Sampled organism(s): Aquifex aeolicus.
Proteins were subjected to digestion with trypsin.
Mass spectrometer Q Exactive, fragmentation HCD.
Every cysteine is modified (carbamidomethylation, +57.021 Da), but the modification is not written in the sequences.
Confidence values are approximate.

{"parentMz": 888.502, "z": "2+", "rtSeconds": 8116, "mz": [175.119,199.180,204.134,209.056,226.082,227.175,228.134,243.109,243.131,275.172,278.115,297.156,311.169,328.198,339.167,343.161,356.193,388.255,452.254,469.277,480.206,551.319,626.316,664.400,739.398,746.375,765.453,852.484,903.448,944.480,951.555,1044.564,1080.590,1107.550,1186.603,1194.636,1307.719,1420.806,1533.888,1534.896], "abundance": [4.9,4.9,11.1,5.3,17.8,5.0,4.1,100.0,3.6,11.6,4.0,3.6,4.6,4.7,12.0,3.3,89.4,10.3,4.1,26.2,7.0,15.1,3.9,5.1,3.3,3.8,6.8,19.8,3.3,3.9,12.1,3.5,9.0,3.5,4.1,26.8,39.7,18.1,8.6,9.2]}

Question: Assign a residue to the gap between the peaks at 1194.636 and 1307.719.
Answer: The distance between the peaks is 113.083, which fits the residue mass of leucine or isoleucine (L/I), 113.084.

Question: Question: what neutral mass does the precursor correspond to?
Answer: With 1.00728 as the proton mass, (m/z − 1.00728) × 2 = 1774.989 Da.

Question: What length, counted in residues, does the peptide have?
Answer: A total of 16 residues.

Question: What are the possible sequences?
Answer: NQLIINEVSTLYLAGK (0.99)

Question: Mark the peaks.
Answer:
  204.134 y2
  275.172 y3
  388.255 y4
  551.319 y5
  664.400 y6
  765.453 y7
  852.484 y8
  951.555 y9
  1080.590 y10
  1194.636 y11
  1307.719 y12
  1420.806 y13
  1533.888 y14
  243.109 b2
  356.193 b3
  469.277 b4
  226.082 b2-NH3
  339.167 b3-NH3
  452.254 b4-NH3
  328.198 a3
  199.180 int. LI-CO
  227.175 int. LI
  228.134 int. IN
  343.161 int. NEV
  1534.896 y14 iso1

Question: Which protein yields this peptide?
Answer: Uncharacterized protein aq_2144 (aq_2144, O67900), residues 240 to 255.

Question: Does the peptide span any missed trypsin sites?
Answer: None.